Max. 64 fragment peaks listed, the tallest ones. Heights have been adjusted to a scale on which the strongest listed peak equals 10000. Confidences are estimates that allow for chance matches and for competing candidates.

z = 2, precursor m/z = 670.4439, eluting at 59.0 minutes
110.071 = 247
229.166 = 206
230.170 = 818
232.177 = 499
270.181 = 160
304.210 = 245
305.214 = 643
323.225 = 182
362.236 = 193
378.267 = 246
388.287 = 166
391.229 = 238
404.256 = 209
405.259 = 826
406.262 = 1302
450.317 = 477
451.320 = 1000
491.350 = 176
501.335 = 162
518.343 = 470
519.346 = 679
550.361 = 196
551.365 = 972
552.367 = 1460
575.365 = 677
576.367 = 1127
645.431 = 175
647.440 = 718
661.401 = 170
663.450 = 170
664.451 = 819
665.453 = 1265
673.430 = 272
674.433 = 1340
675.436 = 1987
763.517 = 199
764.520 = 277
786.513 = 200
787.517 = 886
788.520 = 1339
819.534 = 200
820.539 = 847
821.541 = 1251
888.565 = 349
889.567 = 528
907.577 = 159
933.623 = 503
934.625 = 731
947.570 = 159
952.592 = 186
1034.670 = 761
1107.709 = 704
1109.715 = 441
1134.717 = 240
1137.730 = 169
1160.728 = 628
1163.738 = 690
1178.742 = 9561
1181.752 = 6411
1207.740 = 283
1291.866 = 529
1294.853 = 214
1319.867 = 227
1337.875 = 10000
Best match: (tmtpro)-TIGVITK(tmtpro)
Confidence: very likely, 95%
Lower-ranked matches: (tmtpro)-TLGVITK(tmtpro), long shot, 5%
Modified residues: a TMTpro tag on the N-terminus and a TMTpro tag on K7
Molecular formula: C49[13C]14H112N10[15N]4O16
Monoisotopic mass: 1338.8732 Da
Precursor error: +0.0 ppm
Share of listed intensity explained: 25%
Precursor neutral mass: 1338.873 Da
Stretches of unproven order: none
Peak labels, taking the likeliest candidate: 270.18 [int(IGV)] | 305.21 [cleaved tag] | 378.27 [a1] | 406.26 [b1] | 451.32 [y1] | 491.35 [a2] | 501.34 [b2-H2O] | 519.35 [b2] | 552.37 [y2] | 576.37 [b3] | 647.44 [y3-H2O] | 665.45 [y3] | 675.44 [b4] | 764.52 [y4] | 788.52 [b5] | 821.54 [y5] | 889.57 [b6] | 934.63 [y6]

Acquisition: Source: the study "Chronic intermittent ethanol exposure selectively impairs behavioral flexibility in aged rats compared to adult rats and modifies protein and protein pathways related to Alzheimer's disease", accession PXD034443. The specimen is from Rattus norvegicus. The sample: material: hippocampus; time: aged (70 weeks old at start); tmt mix: ethanol gavage and water gavage rats; fraction: 5. Proteins were subjected to digestion with trypsin. Spectra from Q Exactive HF.